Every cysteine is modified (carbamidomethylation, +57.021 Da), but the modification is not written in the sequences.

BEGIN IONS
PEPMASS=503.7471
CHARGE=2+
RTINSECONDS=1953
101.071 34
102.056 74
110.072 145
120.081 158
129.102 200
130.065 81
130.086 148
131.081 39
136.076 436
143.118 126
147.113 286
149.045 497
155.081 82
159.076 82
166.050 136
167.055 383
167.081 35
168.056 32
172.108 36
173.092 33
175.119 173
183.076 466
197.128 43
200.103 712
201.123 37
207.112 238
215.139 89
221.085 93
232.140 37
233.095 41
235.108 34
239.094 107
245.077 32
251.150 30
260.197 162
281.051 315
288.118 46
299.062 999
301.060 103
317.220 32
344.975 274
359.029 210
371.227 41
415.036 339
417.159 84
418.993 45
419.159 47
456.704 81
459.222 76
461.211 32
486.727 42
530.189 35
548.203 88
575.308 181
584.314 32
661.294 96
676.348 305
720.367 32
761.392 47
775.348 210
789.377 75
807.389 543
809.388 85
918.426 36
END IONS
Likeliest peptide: AQMTADEIK
Conf.: 99%
PTMs: none | Chemical formula: C41H71N11O16S | Calculated mass: 1005.4801 Da | Precursor mass error: -0.4 ppm | Share of listed intensity explained: 36% | Bonds covered: 5 of 8 | Measured neutral mass: 1005.480 Da | Order not fixed by the main ion series: A1-Q2, A5-E7
Peak annotations:
mz,ion
101.07,Imm-Q
102.06,Imm-E
129.10,y1-H2O
130.09,y1-NH3
147.11,y1
172.11,a2
183.08,b2-NH3
200.10,b2
260.20,y2
288.12,int TAD
371.23,y3-H2O
417.16,int TADE
419.16,int MTAD
459.22,y8-H2O^2
575.31,y5
676.35,y6
789.38,y7-H2O
807.39,y7
918.43,y8-NH3

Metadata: The proteins were cleaved with trypsin. Acquisition: HCD on Q Exactive HF.